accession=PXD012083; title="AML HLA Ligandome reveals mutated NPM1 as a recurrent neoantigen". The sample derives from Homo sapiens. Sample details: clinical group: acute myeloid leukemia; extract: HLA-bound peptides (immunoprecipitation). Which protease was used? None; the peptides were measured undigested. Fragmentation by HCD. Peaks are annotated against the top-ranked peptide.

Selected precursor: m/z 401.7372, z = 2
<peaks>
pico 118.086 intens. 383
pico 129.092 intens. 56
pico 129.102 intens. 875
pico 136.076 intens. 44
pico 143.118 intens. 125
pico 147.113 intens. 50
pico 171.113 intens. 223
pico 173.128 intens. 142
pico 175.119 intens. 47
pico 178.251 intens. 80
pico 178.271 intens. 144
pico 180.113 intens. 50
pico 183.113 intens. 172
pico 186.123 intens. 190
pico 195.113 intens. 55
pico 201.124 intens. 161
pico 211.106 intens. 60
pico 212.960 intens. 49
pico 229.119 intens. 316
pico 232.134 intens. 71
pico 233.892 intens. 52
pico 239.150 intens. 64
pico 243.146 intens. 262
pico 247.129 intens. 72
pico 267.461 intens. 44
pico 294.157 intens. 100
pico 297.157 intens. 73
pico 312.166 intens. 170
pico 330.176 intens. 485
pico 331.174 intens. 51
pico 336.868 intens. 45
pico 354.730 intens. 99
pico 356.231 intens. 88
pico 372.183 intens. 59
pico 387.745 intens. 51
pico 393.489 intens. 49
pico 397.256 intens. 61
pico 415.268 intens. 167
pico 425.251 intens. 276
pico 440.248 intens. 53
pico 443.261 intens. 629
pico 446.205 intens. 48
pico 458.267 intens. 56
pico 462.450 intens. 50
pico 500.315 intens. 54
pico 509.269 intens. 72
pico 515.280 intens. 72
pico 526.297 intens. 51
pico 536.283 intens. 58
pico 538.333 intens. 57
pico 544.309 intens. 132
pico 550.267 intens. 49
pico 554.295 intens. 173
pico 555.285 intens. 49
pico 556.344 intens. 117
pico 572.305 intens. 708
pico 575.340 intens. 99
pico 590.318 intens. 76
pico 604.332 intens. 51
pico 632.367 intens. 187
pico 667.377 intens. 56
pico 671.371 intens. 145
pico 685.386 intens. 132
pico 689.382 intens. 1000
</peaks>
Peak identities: {"y1": 118.086, "y2": 247.129, "y5": 575.340, "y6": 632.367, "y7": 689.382, "b2": 171.113, "b4": 356.231, "b5": 443.261, "b6": 556.344, "b7": 685.386, "y2-18": 229.119, "y7-18": 671.371, "b5-18": 425.251, "b6-18": 538.333, "b7-18": 667.377, "a2": 143.118, "a5": 415.268, "int. SL-28": 173.128, "int. SL-18": 183.113, "int. GK": 186.123, "int. SL": 201.124, "int. GGK": 243.146, "int. GGKS": 330.176}
Best hit: IGGKSLEV
How sure: firm, 99%
Mods: none
Elemental formula: C35H63N9O12
Intensity explained: 56%
Bond coverage: 7 of 7
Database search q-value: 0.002
From protein: Transmembrane protein 263 (TMEM263, Q8WUH6)
Position in protein: 60-67
Protein's organism: Homo sapiens
Precursor neutral mass: 801.460 Da
Stretches of unproven order: none